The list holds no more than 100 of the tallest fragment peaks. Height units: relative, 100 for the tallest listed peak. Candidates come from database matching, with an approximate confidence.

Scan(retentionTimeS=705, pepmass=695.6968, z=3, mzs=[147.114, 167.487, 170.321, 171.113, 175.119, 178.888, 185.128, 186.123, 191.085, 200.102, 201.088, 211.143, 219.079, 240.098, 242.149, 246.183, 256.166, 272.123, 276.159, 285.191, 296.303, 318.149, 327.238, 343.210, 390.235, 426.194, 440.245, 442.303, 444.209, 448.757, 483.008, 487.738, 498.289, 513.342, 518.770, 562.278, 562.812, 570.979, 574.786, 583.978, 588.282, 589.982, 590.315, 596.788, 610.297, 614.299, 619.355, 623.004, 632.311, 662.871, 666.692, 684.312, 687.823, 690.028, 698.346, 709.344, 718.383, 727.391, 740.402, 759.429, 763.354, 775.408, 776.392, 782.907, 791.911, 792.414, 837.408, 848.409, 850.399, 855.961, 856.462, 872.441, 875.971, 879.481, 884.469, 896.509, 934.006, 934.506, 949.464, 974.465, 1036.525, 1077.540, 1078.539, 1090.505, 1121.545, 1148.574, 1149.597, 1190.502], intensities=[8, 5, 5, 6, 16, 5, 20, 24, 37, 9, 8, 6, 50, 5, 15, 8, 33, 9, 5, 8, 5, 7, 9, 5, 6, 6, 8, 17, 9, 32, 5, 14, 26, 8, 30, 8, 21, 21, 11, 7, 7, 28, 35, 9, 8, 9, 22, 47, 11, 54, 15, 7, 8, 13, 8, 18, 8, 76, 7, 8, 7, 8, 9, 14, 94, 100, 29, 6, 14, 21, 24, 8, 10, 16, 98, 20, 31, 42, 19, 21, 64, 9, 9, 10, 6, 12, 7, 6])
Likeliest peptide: SMVGKEESIEVPSVGGRPAR
Certainty: near certain, 99%
Formula: C87H149N27O30S; Intensity explained: 62%; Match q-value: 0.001; Order not shown by the fragments: S1-M2, P12-R17, P18-A19
Identified fragments:
175.119,y1
343.210,y3
896.509,y9
448.757,y9²⁺
498.289,y10²⁺
562.812,y11²⁺
619.355,y12²⁺
662.871,y13²⁺
727.391,y14²⁺
791.911,y15²⁺
855.961,y16²⁺
884.469,y17²⁺
589.982,y17³⁺
934.006,y18²⁺
623.004,y18³⁺
219.079,b2
318.149,b3
632.311,b6
1090.505,b10
879.481,y9-NH3
440.245,y9-NH3²⁺
718.383,y14-H2O²⁺
782.907,y15-H2O²⁺
614.299,b6-H2O
191.085,a2
690.028,precursor-NH3³⁺
186.123,int. GK
285.191,int. VGK
444.209,int. GKEE
590.315,y17³⁺ isotope
792.414,y15²⁺ isotope
856.462,y16²⁺ isotope
934.506,y18²⁺ isotope

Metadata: Conditions of this sample: organism: unclassified Chromatiaceae bacterium; strain: isolate SS13; material: cells. The enzyme used for digestion was trypsin. These spectra were measured on Q Exactive HF.